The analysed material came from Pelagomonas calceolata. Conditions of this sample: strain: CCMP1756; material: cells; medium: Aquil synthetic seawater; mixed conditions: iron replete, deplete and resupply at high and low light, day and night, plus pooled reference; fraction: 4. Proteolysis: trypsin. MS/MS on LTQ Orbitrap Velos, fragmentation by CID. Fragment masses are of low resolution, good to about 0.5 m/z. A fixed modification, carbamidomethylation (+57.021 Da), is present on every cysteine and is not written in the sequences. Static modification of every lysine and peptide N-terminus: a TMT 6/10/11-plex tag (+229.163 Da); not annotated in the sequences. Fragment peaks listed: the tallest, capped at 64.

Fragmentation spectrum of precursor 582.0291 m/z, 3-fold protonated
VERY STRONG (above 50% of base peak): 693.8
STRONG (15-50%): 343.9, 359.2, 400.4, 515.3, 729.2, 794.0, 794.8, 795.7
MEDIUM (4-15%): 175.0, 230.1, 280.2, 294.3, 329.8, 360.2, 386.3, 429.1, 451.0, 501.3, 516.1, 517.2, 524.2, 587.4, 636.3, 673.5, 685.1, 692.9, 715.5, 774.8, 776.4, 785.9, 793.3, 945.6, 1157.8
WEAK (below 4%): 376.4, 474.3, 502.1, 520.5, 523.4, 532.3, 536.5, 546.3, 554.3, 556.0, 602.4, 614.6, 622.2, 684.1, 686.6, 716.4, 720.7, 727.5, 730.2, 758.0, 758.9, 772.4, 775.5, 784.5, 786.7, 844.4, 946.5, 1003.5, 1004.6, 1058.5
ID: KVITEQIDAIR
Posterior probability: 99%
Modifications: only the fixed ones; Monoisotopic mass: 1743.0660 Da; Mass error: -0.3 ppm; Matched intensity: 51%; Cleavages seen: 8 of 10; Protein: Cilia- and flagella-associated protein 45 (PECAL_5P09020, A0A8J2SPE8); Protein's organism: Pelagomonas calceolata; Observed mass: 1743.065 Da
Ions assigned: y1 (175.0), y5++ or b1++ (294.3), b2++ (343.9), y3 (359.2), y3 isotope (360.2), b3++ (400.4), b4++ (451.0), y4 (474.3), b5++ (515.3), b7++ (636.3), b2 (686.6), b8++ (693.8), y6 (715.5), b9++ (729.2), y7 (844.4), y8 (945.6), y8 isotope (946.5), y9 (1058.5)